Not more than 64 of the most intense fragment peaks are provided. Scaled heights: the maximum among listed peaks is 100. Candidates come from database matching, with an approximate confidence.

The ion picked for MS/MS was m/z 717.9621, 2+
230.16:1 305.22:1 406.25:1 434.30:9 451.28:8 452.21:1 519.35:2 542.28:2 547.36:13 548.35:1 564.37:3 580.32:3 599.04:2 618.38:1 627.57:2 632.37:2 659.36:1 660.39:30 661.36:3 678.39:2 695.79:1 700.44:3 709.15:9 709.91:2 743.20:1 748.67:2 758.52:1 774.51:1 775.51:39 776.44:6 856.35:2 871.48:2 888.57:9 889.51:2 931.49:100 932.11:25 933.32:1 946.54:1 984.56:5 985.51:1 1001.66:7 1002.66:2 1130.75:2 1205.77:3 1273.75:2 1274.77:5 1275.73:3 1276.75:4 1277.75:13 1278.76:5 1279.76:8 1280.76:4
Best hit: [TMTpro]-EILPNLK[TMTpro]
Certainty: firm
Lower-ranked matches: none
Modifications: a TMTpro tag on the N-terminus and a TMTpro tag on K7 | Calculated monoisotopic mass: 1433.9103 Da | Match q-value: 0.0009 | From protein: Protein diaphanous homolog 3 (DIAPH3, Q9NSV4) | Measured neutral mass: 1433.910 Da | Residues whose order the peaks leave open: none
Annotation:
- 451.28: y1
- 564.37: y2
- 678.39: y3
- 775.51: y4
- 888.57: y5
- 1001.66: y6
- 547.36: b2
- 660.39: b3
- 871.48: b5
- 984.56: b6
- 632.37: a3
- 434.30: b1 or y1-NH3
- 709.15: precursor-H2O^2+
- 452.21: y1 isotope
- 548.35: b2 isotope
- 776.44: y4 isotope
- 889.51: y5 isotope
- 985.51: b6 isotope
- 1002.66: y6 isotope

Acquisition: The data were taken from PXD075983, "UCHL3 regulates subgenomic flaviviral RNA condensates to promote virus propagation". The sample analysed here came from Homo sapiens. The proteins were cleaved with trypsin. Acquired on Q Exactive HF with CID. Low-resolution MS/MS; allow 0.5 m/z on fragment masses.